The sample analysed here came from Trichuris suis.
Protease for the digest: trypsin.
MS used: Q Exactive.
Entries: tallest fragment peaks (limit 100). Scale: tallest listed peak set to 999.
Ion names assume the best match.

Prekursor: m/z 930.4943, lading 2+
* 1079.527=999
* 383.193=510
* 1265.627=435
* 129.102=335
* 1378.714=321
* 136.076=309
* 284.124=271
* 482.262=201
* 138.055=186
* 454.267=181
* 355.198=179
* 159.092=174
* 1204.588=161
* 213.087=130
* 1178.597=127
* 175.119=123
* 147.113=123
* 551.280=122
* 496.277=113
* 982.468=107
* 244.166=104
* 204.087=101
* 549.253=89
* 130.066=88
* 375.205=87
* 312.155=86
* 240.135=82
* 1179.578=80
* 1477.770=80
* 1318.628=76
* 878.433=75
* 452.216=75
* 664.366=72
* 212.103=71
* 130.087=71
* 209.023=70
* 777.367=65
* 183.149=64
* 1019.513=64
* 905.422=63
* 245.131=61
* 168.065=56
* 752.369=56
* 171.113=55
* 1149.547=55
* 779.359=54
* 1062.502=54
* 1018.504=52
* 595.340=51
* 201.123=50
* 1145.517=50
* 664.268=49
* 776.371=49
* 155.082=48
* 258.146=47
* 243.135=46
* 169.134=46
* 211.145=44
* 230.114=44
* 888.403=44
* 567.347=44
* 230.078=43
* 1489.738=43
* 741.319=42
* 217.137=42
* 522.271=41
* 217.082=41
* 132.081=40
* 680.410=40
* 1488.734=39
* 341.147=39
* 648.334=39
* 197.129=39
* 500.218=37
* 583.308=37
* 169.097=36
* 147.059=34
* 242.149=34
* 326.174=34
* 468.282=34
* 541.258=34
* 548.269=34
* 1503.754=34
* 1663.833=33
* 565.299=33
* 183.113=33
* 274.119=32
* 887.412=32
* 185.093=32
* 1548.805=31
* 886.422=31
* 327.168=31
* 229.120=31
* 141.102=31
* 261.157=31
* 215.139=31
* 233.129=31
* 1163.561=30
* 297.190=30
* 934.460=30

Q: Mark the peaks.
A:
y1 175.119
y3 375.205
y8 982.468
y9 1079.527
y10 1178.597
y11 1265.627
y12 1378.714
y13 1477.770
y14 1548.805
y15 1663.833
b2 197.129
b3 312.155
b4 383.193
b5 482.262
b6 595.340
y9-NH3 1062.502
b7-H2O 664.366
a2 169.134
a4 355.198
a5 454.267
a6 567.347
PDA internal 284.124
PDAVI internal 496.277
PDAVIS internal 583.308

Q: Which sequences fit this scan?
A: VPDAVISVPAFFNQAER, 90%

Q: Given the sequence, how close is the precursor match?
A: The calculated m/z is 930.4862, so the error is +8.8 ppm.

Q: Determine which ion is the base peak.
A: m/z 1079.527 is labelled y9, which refers to the last 9 residues (PAFFNQAER), charge 1+.

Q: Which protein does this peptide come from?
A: Hypoxia up-regulated protein 1 (M514_01595, A0A085NAV2), residues 170 to 186 (shared; other genes: 1).